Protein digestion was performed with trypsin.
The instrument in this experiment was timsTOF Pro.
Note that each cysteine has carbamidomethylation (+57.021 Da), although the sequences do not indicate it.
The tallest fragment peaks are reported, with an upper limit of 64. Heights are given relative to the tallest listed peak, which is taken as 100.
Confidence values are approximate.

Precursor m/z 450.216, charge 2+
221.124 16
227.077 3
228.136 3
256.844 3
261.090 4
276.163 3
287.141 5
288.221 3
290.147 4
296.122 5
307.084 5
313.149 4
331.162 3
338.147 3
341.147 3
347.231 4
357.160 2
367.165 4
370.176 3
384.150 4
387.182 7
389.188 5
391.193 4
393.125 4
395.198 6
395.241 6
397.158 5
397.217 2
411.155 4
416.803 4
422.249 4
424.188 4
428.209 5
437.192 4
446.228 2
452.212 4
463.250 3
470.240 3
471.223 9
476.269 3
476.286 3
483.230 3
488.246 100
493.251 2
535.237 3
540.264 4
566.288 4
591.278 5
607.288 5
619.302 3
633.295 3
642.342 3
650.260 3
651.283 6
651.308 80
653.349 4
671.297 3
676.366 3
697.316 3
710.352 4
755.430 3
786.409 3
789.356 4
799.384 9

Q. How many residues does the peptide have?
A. 7 residues long.

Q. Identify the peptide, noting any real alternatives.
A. TFYPTDR (0.95)

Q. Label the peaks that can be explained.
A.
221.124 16 a2
227.077 3 unassigned
228.136 3 unassigned
256.844 3 unassigned
261.090 4 unassigned
276.163 3 unassigned
287.141 5 unassigned
288.221 3 unassigned
290.147 4 y2
296.122 5 unassigned
307.084 5 unassigned
313.149 4 unassigned
331.162 3 unassigned
338.147 3 unassigned
341.147 3 unassigned
347.231 4 unassigned
357.160 2 unassigned
367.165 4 unassigned
370.176 3 unassigned
384.150 4 unassigned
387.182 7 unassigned
389.188 5 unassigned
391.193 4 y3
393.125 4 unassigned
395.198 6 unassigned
395.241 6 unassigned
397.158 5 unassigned
397.217 2 unassigned
411.155 4 unassigned
416.803 4 unassigned
422.249 4 unassigned
424.188 4 unassigned
428.209 5 unassigned
437.192 4 unassigned
446.228 2 unassigned
452.212 4 unassigned
463.250 3 unassigned
470.240 3 y4-H2O
471.223 9 y4-NH3
476.269 3 unassigned
476.286 3 unassigned
483.230 3 unassigned
488.246 100 y4
493.251 2 unassigned
535.237 3 unassigned
540.264 4 unassigned
566.288 4 unassigned
591.278 5 unassigned
607.288 5 unassigned
619.302 3 unassigned
633.295 3 y5-H2O
642.342 3 unassigned
650.260 3 unassigned
651.283 6 unassigned
651.308 80 y5
653.349 4 unassigned
671.297 3 unassigned
676.366 3 unassigned
697.316 3 unassigned
710.352 4 unassigned
755.430 3 unassigned
786.409 3 unassigned
789.356 4 unassigned
799.384 9 unassigned

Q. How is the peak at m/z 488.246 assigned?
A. The ion observed at m/z 488.246 is y4. It represents the last 4 residues (PTDR), charge 1+.

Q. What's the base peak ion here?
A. At m/z 488.246: y4, corresponding to the last 4 residues (PTDR), charge 1+.

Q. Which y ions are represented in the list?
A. y2, y3, y4 and y5.

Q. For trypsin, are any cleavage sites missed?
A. None were missed.